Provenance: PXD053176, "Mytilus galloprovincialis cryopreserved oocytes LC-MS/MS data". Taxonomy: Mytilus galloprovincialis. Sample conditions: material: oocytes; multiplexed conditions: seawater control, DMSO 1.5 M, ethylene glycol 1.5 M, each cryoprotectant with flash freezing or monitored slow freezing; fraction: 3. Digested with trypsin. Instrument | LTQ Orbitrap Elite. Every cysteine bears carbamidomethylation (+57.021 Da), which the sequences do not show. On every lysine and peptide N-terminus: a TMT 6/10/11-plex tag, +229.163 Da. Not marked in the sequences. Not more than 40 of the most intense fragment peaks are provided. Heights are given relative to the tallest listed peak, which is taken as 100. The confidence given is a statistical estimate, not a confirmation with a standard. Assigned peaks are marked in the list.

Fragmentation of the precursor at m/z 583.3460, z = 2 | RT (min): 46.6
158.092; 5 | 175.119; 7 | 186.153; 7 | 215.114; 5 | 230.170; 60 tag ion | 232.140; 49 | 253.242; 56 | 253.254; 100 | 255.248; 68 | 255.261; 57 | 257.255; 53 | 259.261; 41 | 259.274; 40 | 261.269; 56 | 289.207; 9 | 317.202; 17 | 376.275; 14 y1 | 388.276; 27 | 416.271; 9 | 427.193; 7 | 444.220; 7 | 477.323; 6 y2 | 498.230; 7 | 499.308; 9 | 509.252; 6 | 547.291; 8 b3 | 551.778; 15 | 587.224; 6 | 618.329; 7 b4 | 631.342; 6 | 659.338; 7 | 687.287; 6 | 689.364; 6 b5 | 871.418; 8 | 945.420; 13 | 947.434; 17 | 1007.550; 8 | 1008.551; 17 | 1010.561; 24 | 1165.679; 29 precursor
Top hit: TSEAATK [90%]
PTMs: only the fixed ones; Chemical formula: C44[13C]8H90N10[15N]2O17; Matched intensity: 14%; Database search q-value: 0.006; Organism: Mytilus galloprovincialis; Neutral mass: 1164.677 Da; Stretches of unproven order: T1-E3